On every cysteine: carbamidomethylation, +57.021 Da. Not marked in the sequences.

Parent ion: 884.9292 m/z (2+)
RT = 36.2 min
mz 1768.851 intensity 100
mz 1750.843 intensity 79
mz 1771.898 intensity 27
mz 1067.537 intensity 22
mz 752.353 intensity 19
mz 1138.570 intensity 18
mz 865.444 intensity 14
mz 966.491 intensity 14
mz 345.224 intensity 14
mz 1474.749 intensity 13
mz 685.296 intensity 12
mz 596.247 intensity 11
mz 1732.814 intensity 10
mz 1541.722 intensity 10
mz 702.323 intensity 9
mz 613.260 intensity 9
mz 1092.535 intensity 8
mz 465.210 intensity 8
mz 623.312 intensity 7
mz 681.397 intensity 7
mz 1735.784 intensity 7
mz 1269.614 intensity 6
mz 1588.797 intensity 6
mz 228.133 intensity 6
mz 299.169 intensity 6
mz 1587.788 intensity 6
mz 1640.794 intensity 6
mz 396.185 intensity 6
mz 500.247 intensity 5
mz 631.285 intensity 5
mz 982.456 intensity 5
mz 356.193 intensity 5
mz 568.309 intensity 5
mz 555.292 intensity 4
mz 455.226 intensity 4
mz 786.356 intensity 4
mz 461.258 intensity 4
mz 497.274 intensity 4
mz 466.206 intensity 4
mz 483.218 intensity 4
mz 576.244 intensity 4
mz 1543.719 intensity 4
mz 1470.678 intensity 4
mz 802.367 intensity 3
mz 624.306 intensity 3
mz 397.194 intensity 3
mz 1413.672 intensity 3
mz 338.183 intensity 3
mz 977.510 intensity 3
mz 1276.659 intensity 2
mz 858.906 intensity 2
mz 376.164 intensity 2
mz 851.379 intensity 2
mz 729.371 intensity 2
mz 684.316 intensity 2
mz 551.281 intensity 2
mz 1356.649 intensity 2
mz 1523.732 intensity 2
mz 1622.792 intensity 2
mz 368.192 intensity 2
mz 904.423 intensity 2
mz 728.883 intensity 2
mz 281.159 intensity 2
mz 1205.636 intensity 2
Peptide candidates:
1. QVAGGSMATTLEYDGLR (very high)
PTMs: none | Elemental formula: C74H121N21O27S | Theoretical neutral mass: 1767.8461 Da | Mass error: -1.3 ppm | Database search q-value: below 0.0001 | Source protein: Membrane-bound aldehyde dehydrogenase, large subunit (CCNA_02352, A0A0H3CA84) | Location: 102-118 | Residues whose order the peaks leave open: Y13-D14, G15-R17
Explained peaks:
m/z 345.224: y3 +GLR
m/z 623.312: y5 +YD
m/z 752.353: y6 +E
m/z 865.444: y7 +L
m/z 966.491: y8 +T
m/z 1067.537: y9 +T
m/z 1138.570: y10 +A
m/z 1269.614: y11 +M
m/z 1356.649: y12 +S
m/z 1413.672: y13 +G
m/z 1470.678: y14 +G
m/z 1541.722: y15 +A
m/z 1640.794: y16 +V
m/z 228.133: b2 +QV
m/z 299.169: b3 +A
m/z 356.193: b4 +G
m/z 500.247: b6 +GS
m/z 631.285: b7 +M
m/z 702.323: b8 +A
m/z 904.423: b10 +TT
m/z 1523.732: y15-H2O
m/z 1622.792: y16-H2O
m/z 281.159: b3-H2O
m/z 338.183: b4-H2O
m/z 396.185: b5-NH3
m/z 483.218: b6-NH3
m/z 684.316: b8-H2O
m/z 685.296: b8-NH3
m/z 786.356: b9-NH3
m/z 1768.851: parent

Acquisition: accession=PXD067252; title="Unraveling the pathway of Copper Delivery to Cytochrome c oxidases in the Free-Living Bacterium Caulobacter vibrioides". Derived from Caulobacter vibrioides NA1000. Sample conditions: strain: NA1000; material: whole cells. Digestion: trypsin. Tandem mass spectra were obtained on timsTOF Pro.